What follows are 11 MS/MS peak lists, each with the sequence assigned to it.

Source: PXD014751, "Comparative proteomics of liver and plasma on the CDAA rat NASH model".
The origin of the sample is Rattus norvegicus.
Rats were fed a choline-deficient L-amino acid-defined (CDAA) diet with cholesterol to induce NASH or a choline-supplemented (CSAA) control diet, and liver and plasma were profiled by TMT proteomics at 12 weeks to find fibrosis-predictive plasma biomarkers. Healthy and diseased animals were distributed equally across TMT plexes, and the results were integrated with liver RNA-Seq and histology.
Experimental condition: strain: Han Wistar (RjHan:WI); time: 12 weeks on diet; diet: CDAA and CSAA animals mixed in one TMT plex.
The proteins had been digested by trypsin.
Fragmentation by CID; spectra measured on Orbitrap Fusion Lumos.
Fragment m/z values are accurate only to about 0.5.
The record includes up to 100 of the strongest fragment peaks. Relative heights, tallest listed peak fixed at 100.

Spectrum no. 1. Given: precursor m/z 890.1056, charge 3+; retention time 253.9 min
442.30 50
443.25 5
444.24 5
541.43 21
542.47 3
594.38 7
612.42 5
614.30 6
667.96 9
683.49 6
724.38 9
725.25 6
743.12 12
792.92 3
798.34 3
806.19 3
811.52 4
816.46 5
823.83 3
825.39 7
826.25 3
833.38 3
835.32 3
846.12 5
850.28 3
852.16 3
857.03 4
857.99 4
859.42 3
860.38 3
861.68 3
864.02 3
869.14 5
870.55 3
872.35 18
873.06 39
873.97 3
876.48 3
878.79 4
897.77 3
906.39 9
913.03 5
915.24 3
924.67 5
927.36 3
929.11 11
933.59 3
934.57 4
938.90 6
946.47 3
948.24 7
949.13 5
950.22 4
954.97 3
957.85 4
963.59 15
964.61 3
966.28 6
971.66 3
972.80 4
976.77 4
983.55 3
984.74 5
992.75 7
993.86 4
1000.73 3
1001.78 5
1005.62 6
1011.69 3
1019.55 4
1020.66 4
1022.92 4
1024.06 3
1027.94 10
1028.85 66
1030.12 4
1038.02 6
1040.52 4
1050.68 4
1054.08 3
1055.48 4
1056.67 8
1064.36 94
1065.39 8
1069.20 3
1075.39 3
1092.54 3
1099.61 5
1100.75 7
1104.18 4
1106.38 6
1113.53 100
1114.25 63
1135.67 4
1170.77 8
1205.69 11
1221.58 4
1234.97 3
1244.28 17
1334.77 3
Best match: (+229.16)-TLSSSTQASIEIDSLYEGIDFY (good)
Interpreted peaks: 1113.53 is b19++ | 873.06 is b15-H2O++ | 1244.28 is b21++ | 963.59 is b16++ | 743.12 is y6 | 1205.69 is b10 | 1027.94 is b17++ | 906.39 is y7 | 724.38 is b12++ | 667.96 is b11++ | 1056.67 is b18++ | 1005.62 is b8 | 614.30 is y5 | 1221.58 is y10 | 934.57 is b7 | 1092.54 is b9

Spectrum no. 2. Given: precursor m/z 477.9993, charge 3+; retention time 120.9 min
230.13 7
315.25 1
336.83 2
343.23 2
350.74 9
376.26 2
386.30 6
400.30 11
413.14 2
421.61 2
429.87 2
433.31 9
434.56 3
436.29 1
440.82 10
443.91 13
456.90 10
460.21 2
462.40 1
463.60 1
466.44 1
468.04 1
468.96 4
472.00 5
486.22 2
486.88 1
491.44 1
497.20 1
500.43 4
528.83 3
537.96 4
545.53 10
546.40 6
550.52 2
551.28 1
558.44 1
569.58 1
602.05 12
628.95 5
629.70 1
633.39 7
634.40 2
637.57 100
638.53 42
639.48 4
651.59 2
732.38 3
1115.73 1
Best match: (+229.16)-LK(+229.16)VSLGK(+229.16) (firm)
Interpreted peaks: 443.91 is b4++ | 400.30 is b3++ | 545.53 is y6++ | 350.74 is b2++ | 433.31 is y2 | 633.39 is y4 | 472.00 is p-H2O+++ | 500.43 is b5++ | 528.83 is b6++ | 732.38 is y5 | 343.23 is b1 | 376.26 is y1 | 634.40 is y4 13C

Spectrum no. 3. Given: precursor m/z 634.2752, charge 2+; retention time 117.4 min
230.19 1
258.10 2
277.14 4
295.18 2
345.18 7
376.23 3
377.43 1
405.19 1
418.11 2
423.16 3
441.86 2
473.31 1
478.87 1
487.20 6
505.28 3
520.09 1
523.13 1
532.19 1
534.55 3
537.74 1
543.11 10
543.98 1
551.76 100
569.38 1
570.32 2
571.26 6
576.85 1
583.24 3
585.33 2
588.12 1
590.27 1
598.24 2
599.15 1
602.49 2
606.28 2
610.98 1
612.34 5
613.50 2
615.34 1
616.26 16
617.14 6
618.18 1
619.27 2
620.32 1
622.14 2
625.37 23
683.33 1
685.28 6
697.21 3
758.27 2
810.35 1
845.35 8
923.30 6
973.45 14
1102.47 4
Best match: (+229.16)-DPENC(+57.02)QEF (firm)
Interpreted peaks: 625.37 is p-H2O++ | 973.45 is b6 | 543.11 is a3 | 845.35 is b5 | 345.18 is b1 | 571.26 is b3 | 923.30 is y7 | 685.28 is b4 | 1102.47 is b7 | 277.14 is y2-H2O | 697.21 is y5 | 583.24 is y4 | 423.16 is y3 | 295.18 is y2

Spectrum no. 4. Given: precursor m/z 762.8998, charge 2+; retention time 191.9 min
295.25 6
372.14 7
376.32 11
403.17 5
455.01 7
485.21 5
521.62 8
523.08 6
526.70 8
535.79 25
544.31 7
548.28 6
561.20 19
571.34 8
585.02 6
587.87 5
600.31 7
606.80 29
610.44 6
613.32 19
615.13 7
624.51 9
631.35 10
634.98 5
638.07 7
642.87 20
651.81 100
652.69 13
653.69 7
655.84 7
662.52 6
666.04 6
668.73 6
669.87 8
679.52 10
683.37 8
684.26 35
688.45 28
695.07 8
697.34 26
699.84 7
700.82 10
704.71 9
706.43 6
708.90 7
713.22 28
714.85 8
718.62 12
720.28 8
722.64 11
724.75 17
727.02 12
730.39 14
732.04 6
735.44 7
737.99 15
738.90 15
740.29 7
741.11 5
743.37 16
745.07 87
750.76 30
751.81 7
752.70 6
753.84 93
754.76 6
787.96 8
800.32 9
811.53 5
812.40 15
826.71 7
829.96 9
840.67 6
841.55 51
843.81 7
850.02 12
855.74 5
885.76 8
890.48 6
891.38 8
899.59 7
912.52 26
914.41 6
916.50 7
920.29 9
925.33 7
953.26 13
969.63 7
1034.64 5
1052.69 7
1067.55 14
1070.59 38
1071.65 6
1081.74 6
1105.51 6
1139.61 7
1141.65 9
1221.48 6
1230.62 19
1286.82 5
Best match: (+229.16)-VAAELQAGTC(+57.02)YI (firm)
Interpreted peaks: 753.84 is p-H2O++ | 841.55 is b6 | 1070.59 is b9 | 684.26 is y6 | 912.52 is b7 | 613.32 is y5 | 1230.62 is b10 | 812.40 is y7 | 925.33 is y8 | 969.63 is b8 | 600.31 is b4 | 295.25 is y2 | 1071.65 is b9 13C

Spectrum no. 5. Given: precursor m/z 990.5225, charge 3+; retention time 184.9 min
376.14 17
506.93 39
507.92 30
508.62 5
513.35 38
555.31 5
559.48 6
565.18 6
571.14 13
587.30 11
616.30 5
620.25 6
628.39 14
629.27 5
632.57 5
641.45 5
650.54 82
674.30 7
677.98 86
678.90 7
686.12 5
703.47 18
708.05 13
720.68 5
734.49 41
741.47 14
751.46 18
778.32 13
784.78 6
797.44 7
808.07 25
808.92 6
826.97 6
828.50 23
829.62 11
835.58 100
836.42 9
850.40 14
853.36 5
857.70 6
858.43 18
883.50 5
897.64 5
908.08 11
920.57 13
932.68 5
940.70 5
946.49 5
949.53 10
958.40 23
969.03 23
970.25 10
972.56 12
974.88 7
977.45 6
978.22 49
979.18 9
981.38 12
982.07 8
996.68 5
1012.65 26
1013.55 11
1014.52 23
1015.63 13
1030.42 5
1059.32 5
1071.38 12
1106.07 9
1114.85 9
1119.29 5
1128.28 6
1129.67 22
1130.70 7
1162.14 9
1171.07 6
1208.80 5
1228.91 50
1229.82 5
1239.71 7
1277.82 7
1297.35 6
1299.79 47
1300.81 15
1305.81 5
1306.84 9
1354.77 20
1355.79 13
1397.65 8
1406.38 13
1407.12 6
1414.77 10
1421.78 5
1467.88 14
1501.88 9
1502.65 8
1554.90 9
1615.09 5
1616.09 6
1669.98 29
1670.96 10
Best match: (+229.16)-PPSNSHYLIMLHFVMHGQHHK(+229.16) at M+1 (good)
Interpreted peaks: 835.58 is y5 | 650.54 is y3 | 1228.91 is b19++ | 506.93 is b7++ | 513.35 is y2 | 1012.65 is b7 | 376.14 is y1 | 778.32 is y4 | 972.56 is y6 | 1013.55 is b7 13C | 836.42 is y5 13C | 1297.35 is b20++ | 632.57 is y3-H2O

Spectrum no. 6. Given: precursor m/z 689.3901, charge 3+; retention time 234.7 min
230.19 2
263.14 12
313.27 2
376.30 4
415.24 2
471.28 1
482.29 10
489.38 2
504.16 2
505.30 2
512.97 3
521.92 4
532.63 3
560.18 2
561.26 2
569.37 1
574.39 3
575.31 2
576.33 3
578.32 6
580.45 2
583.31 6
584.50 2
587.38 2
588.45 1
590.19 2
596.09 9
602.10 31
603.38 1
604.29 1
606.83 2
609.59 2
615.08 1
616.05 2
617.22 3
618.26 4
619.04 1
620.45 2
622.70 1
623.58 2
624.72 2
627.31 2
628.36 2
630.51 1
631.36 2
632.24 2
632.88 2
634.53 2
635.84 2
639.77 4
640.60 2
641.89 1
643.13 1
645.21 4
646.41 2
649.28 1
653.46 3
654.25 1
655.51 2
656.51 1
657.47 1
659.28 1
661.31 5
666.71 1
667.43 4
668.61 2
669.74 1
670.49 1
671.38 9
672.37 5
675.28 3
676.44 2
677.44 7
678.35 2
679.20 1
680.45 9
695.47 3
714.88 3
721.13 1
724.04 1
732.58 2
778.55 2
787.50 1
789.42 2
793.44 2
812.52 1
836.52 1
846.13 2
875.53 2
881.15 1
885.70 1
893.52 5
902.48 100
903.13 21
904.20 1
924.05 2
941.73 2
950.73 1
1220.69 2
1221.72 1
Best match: (+229.16)-AILATLETMDTGK(+229.16)PF (firm)
Interpreted peaks: 902.48 is b13++ | 263.14 is y2 | 671.38 is a5 | 677.44 is y4 | 578.32 is b9-H2O++ | 893.52 is y6 | 521.92 is b8++ | 695.47 is b11++ | 714.88 is b12-H2O++ | 620.45 is y3 | 875.53 is y6-H2O | 587.38 is b9++ | 941.73 is b7 | 678.35 is y4 13C

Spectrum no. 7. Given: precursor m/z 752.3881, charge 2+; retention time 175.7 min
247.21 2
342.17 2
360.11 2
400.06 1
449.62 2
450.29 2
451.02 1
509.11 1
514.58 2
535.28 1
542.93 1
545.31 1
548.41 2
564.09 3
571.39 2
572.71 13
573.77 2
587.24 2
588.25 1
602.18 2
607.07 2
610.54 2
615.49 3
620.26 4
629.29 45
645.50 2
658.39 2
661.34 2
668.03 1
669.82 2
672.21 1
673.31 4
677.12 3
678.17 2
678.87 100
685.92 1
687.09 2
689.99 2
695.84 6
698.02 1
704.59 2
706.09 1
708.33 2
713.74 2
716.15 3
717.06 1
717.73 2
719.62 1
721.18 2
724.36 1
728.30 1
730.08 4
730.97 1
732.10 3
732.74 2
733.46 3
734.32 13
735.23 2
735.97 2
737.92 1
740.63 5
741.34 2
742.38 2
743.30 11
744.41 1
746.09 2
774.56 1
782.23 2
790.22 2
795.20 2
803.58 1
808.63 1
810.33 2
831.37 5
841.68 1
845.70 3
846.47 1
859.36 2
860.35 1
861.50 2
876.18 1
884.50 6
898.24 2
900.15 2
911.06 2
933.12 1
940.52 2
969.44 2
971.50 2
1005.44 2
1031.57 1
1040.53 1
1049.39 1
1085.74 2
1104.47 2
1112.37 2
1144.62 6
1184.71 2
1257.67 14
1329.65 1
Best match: (+229.16)-AGDTVGEGDLLVE (good)
Interpreted peaks: 1257.67 is b11 | 743.30 is p-H2O++ | 1144.62 is b10 | 673.31 is b5 | 859.36 is b7 | 342.17 is y3-H2O | 247.21 is y2 | 860.35 is b7 13C

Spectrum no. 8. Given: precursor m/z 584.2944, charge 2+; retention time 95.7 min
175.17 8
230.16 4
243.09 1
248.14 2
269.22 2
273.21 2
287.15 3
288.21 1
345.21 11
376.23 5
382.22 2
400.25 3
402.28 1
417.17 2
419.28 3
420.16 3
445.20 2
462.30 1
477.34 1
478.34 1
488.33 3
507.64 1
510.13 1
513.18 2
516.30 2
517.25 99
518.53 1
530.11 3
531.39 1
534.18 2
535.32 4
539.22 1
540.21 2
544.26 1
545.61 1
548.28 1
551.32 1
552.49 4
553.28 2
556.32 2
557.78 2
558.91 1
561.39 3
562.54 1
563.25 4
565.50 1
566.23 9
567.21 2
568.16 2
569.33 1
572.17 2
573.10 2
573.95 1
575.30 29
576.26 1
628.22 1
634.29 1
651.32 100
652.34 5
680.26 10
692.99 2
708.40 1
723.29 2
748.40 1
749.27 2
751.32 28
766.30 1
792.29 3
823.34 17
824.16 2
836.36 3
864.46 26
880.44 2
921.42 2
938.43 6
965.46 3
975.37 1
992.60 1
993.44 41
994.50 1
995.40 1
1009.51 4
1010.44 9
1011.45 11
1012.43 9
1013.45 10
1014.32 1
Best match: (+229.16)-N(+0.98)GDYALER (firm)
Interpreted peaks: 651.32 is y5 | 517.25 is b3 | 993.44 is b7 | 575.30 is p-H2O++ | 751.32 is b5 | 864.46 is b6 | 823.34 is y7 | 345.21 is b1 | 680.26 is b4 | 175.17 is y1 | 400.25 is y3-NH3 | 965.46 is a7 | 488.33 is y4 | 287.15 is y2-NH3 | 723.29 is a5 | 824.16 is y7 13C | 994.50 is b7 13C

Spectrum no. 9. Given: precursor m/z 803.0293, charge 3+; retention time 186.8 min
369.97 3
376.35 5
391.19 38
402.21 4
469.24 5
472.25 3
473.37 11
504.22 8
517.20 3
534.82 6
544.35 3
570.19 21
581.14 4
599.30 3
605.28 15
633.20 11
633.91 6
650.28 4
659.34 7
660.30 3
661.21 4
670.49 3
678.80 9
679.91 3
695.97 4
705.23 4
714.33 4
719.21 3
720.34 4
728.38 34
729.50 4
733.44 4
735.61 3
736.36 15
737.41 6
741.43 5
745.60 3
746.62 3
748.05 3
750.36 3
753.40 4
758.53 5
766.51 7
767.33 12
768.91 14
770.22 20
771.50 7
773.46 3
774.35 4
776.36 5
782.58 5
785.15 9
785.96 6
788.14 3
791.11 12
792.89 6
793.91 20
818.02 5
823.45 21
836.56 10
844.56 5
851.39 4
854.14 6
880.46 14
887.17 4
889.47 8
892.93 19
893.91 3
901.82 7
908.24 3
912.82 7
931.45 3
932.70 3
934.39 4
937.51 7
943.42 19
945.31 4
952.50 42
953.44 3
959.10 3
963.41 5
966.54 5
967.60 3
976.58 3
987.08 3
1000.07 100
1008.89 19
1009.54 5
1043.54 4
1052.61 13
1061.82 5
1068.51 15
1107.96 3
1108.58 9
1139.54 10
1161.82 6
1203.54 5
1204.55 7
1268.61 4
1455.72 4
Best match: (+229.16)-N(+0.98)GSYDIGMAC(+57.02)GVESMTLSER (good)
Interpreted peaks: 1000.07 is b17-H2O++ | 952.50 is y8 | 391.19 is y3 | 728.38 is b12++ | 823.45 is y7 | 1008.89 is b17++ | 943.42 is b16-H2O++ | 892.93 is b15-H2O++ | 736.36 is y6 | 605.28 is y5 | 1068.51 is b8 | 880.46 is b6 | 1052.61 is b18++ | 767.33 is b5 | 1139.54 is b9 | 836.56 is b14++ | 678.80 is b11++ | 1108.58 is y10 | 504.22 is y4 | 937.51 is b7 | 792.89 is b13++ | 737.41 is y6 13C | 650.28 is b10++ | 402.21 is b2 | 1268.61 is y11 | 1455.72 is b12 | 472.25 is b3-NH3 | 750.36 is b5-NH3 | 953.44 is y8 13C

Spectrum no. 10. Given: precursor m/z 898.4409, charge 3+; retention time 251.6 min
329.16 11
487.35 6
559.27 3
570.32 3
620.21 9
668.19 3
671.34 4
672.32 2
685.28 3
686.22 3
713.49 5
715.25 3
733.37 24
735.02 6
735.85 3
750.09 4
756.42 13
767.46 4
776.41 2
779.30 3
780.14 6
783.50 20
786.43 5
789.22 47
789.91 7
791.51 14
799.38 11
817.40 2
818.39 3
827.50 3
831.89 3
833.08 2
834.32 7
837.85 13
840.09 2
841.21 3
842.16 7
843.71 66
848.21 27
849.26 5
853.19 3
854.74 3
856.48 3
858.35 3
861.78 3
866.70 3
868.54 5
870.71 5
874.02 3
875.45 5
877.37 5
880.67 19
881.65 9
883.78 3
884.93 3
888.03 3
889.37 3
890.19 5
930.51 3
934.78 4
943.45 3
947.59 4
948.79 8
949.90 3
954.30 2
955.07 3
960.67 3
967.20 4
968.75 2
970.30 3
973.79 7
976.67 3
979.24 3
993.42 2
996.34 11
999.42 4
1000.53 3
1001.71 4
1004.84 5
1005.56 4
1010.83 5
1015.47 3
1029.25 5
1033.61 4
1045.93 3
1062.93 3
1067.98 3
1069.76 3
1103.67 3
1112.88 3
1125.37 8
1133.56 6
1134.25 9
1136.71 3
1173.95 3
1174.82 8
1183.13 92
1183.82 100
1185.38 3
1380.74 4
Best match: (+229.16)-EQPSDPQAEQELINSIEQVYF (good)
Interpreted peaks: 1183.13 is b19++ | 848.21 is b13++ | 791.51 is b12++ | 996.34 is b16-H2O++ | 329.16 is y2 | 948.79 is b15++ | 487.35 is b2 | 786.43 is b5 | 999.42 is y8 | 671.34 is b4 | 685.28 is y5 | 1000.53 is y8 13C

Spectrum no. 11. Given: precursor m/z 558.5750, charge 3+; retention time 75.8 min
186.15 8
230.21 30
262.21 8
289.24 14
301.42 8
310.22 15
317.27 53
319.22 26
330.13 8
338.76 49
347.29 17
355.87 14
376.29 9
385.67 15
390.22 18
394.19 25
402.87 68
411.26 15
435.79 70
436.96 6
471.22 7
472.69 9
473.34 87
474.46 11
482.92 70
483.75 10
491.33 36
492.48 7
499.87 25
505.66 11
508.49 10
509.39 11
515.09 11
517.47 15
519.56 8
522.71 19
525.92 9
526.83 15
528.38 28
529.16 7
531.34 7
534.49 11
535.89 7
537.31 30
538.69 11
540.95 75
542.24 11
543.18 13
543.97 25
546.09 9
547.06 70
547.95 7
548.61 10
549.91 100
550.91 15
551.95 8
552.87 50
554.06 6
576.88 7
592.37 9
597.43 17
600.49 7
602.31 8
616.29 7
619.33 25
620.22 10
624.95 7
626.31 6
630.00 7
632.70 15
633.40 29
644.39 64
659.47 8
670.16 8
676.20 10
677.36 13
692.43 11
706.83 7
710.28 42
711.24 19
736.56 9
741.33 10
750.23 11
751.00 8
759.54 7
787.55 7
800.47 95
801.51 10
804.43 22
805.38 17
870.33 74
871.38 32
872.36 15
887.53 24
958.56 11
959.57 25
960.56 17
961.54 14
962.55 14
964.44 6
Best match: (+229.16)-FNQGQC(+57.02)C(+57.02)C(+57.02)AGSR (firm)
Interpreted peaks: 870.33 is y7 | 435.79 is y7++ | 482.92 is b6++ | 552.87 is p-H2O+++ | 710.28 is y6 | 491.33 is b2 | 871.38 is y7 13C | 528.38 is y9++ | 319.22 is y3 | 499.87 is y8++ | 619.33 is b3 | 804.43 is b5 | 711.24 is y6 13C | 390.22 is y4 | 355.87 is y6++ | 750.23 is b11++ | 620.22 is b3 13C | 592.37 is y10++ | 602.31 is b3-NH3 | 262.21 is y2 | 492.48 is b2 13C | 706.83 is b10++ | 964.44 is b6